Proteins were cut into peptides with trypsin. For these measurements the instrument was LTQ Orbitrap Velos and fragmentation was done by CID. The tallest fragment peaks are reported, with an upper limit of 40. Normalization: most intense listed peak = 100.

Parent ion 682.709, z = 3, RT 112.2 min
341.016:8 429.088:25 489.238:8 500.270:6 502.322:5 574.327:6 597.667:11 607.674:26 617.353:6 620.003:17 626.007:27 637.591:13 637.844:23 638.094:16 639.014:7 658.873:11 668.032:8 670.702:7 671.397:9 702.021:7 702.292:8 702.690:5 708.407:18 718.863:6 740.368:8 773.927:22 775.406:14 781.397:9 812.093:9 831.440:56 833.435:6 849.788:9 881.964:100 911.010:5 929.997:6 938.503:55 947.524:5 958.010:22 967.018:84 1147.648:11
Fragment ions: y17++ (881.96), y19++ (967.02), y18++ (938.50), y18+++ (626.01), y15++ (773.93), y19-H2O++ (958.01), y14++ (708.41), y13++ (658.87), b5 (500.27), y18-NH3++ (930.00)
Assignment: IGLTDMVTLGEVVSDAIKGK (0.90)
Modified residues: none | Chemical formula: C89H156N22O30S | Calculated monoisotopic mass: 2045.1078 Da | Cleavages seen: 6 of 19 | Measured neutral mass: 2045.105 Da | Order not fixed by the main ion series: T4-D5, T8-K20